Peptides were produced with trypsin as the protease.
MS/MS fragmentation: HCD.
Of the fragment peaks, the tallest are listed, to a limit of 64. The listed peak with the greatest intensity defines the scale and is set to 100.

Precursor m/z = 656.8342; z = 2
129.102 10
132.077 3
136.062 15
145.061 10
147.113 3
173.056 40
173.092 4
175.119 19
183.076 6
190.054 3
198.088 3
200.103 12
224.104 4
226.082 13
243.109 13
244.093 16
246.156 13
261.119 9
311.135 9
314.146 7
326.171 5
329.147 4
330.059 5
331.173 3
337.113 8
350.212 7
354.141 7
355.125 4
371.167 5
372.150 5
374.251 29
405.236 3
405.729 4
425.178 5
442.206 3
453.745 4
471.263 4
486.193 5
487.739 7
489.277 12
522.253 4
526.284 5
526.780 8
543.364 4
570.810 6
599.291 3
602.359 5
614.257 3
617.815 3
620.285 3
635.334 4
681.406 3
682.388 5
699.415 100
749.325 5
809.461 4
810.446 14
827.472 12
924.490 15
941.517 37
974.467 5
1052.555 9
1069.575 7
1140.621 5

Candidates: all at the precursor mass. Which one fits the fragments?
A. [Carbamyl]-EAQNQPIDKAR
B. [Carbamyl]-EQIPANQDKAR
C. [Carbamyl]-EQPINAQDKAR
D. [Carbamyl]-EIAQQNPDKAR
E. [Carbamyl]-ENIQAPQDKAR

Choice A, [Carbamyl]-EAQNQPIDKAR. Matching b and y ions: 18 for A, 7 for B, 7 for C, 7 for D and 7 for E.

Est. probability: 0.99
Annotation: 145.061 [a1] | 173.056 [b1] | 175.119 [y1] | 200.103 [int. AQ] | 226.082 [b2-H2O] | 243.109 [int. QN] | 244.093 [b2] | 246.156 [y2] | 314.146 [int. AQN] | 326.171 [int. PID] | 350.212 [y6++] | 354.141 [b3-H2O] | 355.125 [b3-NH3] | 371.167 [int. QNQ] | 372.150 [b3] | 374.251 [y3] | 405.236 [y7-H2O++] | 405.729 [y7-NH3++] | 442.206 [int. AQNQ] | 471.263 [y8++] | 486.193 [b4] | 489.277 [y4] | 526.284 [y9-H2O++] | 526.780 [y9-NH3++] | 570.810 [y10++] | 602.359 [y5] | 614.257 [b5] | 681.406 [y6-H2O] | 682.388 [y6-NH3] | 699.415 [y6] | 809.461 [y7-H2O] | 810.446 [y7-NH3] | 827.472 [y7] | 924.490 [y8-NH3] | 941.517 [y8] | 1052.555 [y9-NH3] | 1069.575 [y9] | 1140.621 [y10]